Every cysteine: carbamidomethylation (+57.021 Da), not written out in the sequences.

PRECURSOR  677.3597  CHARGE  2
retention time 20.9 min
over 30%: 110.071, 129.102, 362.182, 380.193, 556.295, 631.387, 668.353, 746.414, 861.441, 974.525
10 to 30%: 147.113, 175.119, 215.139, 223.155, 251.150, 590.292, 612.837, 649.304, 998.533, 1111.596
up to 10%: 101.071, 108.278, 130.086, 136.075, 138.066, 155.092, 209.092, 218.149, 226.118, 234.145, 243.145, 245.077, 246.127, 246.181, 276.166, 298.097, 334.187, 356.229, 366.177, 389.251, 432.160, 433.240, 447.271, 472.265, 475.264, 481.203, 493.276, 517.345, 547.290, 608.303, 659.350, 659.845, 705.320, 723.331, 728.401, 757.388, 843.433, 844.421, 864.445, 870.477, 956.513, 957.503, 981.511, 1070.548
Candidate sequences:
- ELHLDN[+0.9840]NKLTR (prob. 0.99)
Modifications: deamidation on N6
Chemical formula: C57H96N18O20
Monoisotopic mass: 1352.7048 Da
Precursor mass error: +0.0 ppm
Intensity explained: 75%
Backbone bonds with an ion: 10 of 10
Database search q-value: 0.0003
From protein: Decorin (DCN, P07585)
Protein's organism: Homo sapiens
Precursor neutral mass: 1352.705 Da
Peak annotations:
- 110.071: imm H
- 175.119: y1
- 215.139: a2
- 223.155: int(LH-28)
- 243.145: int(NK)
- 251.150: int(LH)
- 276.166: y2
- 356.229: int(NKL)
- 362.182: b3-18
- 366.177: int(HLD)
- 380.193: b3
- 389.251: y3
- 475.264: b4-18
- 481.203: int(HLDN[+0.9840])
- 493.276: b4
- 517.345: y4
- 547.290: y9-18^2+
- 556.295: y9^2+
- 608.303: b5
- 612.837: y10^2+
- 631.387: y5
- 668.353: parent-18^2+
- 705.320: b6-18
- 723.331: b6
- 728.401: y6-18
- 746.414: y6
- 843.433: y7-18
- 844.421: y7-17
- 861.441: y7
- 956.513: y8-18
- 957.503: y8-17
- 974.525: y8

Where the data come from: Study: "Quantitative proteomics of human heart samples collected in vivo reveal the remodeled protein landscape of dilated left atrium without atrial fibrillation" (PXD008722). The biological material was derived from Homo sapiens. Recorded for this sample: material: right atrium biopsy; clinical group: mitral valve regurgitation; fraction: 9. The enzyme used for digestion was trypsin. Spectra were recorded on Q Exactive using HCD fragmentation.